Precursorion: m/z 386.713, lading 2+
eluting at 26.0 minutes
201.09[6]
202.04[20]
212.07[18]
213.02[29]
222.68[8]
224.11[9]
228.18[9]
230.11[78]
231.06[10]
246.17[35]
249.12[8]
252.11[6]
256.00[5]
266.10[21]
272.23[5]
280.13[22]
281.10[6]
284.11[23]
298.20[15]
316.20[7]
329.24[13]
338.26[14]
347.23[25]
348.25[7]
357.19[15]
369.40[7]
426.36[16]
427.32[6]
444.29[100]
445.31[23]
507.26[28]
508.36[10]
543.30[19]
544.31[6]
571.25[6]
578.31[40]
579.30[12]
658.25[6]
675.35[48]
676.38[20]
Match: DNVPTVK
ID confidence: 95%
Intensity explained: 49% | Measured neutral mass: 771.411 Da
Annotation: 202.04 = a2 | 212.07 = b2-H2O | 213.02 = b2-NH3 | 222.68 = y4 2+ | 228.18 = y2-H2O | 230.11 = b2 | 246.17 = y2 | 272.23 = y5 2+ | 347.23 = y3 | 444.29 = y4 | 445.31 = y4 isotope | 543.30 = y5 | 544.31 = y5 isotope

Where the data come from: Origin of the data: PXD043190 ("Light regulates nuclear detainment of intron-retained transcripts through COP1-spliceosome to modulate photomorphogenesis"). Source organism: Arabidopsis thaliana. Experimental condition: genotype: DCS5 overexpression (YFP tag); treatment: immunoprecipitation bait DCS5 (YFP tag). Proteins were digested with trypsin. Acquisition details: instrument Orbitrap Fusion, fragmentation HCD. Low-resolution MS/MS; allow 0.5 m/z on fragment masses.